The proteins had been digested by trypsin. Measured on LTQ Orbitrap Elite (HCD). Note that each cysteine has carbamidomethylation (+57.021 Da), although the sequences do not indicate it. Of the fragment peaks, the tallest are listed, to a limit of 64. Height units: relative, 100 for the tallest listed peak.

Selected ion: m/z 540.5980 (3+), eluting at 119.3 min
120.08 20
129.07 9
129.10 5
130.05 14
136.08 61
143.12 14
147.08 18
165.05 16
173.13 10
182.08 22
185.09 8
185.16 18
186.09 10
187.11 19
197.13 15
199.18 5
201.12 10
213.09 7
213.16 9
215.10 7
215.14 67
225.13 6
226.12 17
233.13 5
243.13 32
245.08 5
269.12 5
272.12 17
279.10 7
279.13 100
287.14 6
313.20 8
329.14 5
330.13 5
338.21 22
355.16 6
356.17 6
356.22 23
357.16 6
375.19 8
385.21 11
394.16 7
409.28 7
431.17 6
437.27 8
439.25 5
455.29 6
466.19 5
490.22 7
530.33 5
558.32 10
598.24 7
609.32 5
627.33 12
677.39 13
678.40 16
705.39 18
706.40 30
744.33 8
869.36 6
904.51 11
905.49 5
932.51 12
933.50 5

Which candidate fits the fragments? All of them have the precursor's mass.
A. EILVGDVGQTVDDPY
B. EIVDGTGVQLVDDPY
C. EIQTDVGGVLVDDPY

A = EILVGDVGQTVDDPY. Matching the b and y ions to the spectrum gives 7 for A, 4 for B and 4 for C.

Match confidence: confident, 99%
Ions assigned: 279.13: y2, 215.14: a2, 136.08: immonium Y, 243.13: b2, 356.22: b3, 338.21: b3-H2O, 182.08: y1, 187.11: internal-DV-CO, 185.16: internal-LV-CO, 272.12: internal-VGD, 627.33: b6, 385.21: internal-LVGD, 173.13: internal-TV-CO, 201.12: internal-TV, 186.09: internal-GQ, 213.16: internal-LV, 437.27: b4-H2O, 185.09: internal-DP-CO, 213.09: internal-DP, 215.10: internal-DV, 394.16: y3, 455.29: b4, 225.13: b2-H2O, 431.17: internal-TVDD, 287.14: internal-GQT, 269.12: internal-GQT-H2O, 330.13: internal-VDD, 609.32: b6-H2O